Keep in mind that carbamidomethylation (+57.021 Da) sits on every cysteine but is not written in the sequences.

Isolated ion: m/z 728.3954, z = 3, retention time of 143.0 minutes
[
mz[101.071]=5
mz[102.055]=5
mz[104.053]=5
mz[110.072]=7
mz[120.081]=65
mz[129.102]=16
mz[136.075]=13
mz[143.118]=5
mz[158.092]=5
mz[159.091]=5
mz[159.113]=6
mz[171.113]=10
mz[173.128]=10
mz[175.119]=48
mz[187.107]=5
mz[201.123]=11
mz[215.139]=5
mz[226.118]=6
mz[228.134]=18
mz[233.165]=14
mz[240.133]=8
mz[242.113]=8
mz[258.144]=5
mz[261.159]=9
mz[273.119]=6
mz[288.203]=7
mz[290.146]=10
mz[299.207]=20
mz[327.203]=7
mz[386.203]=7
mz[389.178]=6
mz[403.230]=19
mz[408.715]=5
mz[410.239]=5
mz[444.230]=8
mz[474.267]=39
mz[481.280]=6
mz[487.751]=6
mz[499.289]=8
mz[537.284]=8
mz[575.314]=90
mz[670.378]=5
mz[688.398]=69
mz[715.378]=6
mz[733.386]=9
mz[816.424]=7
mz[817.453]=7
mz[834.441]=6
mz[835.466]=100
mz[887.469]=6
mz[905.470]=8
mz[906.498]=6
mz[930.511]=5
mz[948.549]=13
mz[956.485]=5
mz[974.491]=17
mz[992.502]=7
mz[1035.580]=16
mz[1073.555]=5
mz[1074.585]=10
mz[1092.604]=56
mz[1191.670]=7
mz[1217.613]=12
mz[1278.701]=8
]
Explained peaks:
- 120.081: immonium F
- 143.118: a2
- 158.092: y1-NH3
- 159.113: int SV-CO
- 171.113: b2
- 173.128: int VT-CO
- 175.119: y1
- 187.107: int SV
- 201.123: int VT
- 215.139: int LT
- 228.134: b3
- 233.165: int LF-CO
- 240.133: int GVT-H2O
- 258.144: int GVT
- 261.159: int LF
- 273.119: y2-NH3
- 290.146: y2
- 299.207: a4
- 327.203: b4
- 386.203: y3-NH3
- 403.230: y3
- 410.239: b5-H2O
- 474.267: y4
- 481.280: b6-H2O
- 499.289: b6
- 575.314: y5
- 688.398: y6
- 715.378: b8-H2O
- 733.386: b8
- 816.424: b9-H2O
- 817.453: y7-H2O
- 834.441: b9
- 835.466: y7
- 887.469: b10-H2O
- 905.470: b10
- 948.549: y8
- 974.491: b11-H2O
- 992.502: b11
- 1035.580: y9
- 1073.555: b12-H2O
- 1074.585: y10-H2O
- 1092.604: y10
- 1191.670: y11
- 1217.613: b14-H2O
- 1278.701: y12
Top hit: LGGVTASFTASVGSLFLTAIDR
Est. probability: 99%
Lower-ranked matches: n/a
PTMs: none | Chemical formula: C98H159N25O31 | Calculated monoisotopic mass: 2182.1634 Da | Precursor error: +0.5 ppm | Share of listed intensity explained: 86% | Backbone bonds with an ion: 18 of 21 | Protein's organism: Mus musculus | Measured neutral mass: 2182.164 Da | Stretches of unproven order: L1-G2, T5-A6, S7-F8

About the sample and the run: The biological source of the sample is Mus musculus. The protease used was trypsin.